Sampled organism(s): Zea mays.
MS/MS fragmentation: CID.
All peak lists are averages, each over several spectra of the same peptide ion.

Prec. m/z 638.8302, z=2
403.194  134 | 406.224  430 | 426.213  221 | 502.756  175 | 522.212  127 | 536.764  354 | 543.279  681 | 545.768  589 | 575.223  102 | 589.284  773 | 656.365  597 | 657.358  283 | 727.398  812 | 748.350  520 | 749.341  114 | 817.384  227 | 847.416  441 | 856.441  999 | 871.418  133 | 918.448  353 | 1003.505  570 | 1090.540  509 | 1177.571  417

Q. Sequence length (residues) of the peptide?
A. The peptide is 12 residues long.

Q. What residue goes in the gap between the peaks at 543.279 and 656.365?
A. Taking the difference yields 113.086, in agreement with leucine or isoleucine (L/I), residue mass 113.084.

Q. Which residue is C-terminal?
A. The residue is lysine (K).

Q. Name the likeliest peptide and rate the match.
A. VSSFEALHSATK - very strong, 99%

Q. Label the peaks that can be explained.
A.
y8 856.441
y7 727.398
y11++ 589.284
y5 543.279
y6 656.365
y10++ 545.768
y9 1003.505
y10 1090.540
y4 406.224
y11 1177.571
y10-H2O++ 536.764
y6 isotope 657.358
b4-H2O 403.194
b8 871.418

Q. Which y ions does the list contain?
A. y4, y5, y6, y7, y8, y9, y10 and y11.